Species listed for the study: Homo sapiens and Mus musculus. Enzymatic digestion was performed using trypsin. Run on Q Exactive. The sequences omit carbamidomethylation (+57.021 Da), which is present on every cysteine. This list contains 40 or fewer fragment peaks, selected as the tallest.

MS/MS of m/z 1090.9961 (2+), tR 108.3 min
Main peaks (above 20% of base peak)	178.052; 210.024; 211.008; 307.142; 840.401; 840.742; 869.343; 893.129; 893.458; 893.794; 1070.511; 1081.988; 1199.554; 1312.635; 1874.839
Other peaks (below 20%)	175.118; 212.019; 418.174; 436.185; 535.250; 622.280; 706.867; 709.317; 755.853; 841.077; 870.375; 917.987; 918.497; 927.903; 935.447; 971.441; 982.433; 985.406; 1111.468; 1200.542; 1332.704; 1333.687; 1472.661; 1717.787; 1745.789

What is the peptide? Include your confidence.
VLNDRDEEVELCSSVECK - 0.99

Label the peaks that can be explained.
y2 307.142
b10 1199.554
b16 1874.839
precursor-H2O 2+ 1081.988
y7 869.343
b9 1070.511
b11 1312.635
y14 2+ 870.375
y3-H2O 418.174
y3 436.185
b15 1745.789
y6 709.317
b8 971.441
y9 1111.468
y15 2+ 927.903
y8 982.433
y4 535.250
y5 622.280
b12 1472.661

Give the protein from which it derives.
Clustered mitochondria protein homolog (CLUH, O75153, Homo sapiens), residues 535 to 552; the same sequence is also encoded elsewhere (other genes: 1).

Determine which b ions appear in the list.
b8, b9, b10, b11, b12, b15 and b16.

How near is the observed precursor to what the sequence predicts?
Compared with the calculated m/z (1090.9936), the error amounts to +2.3 ppm.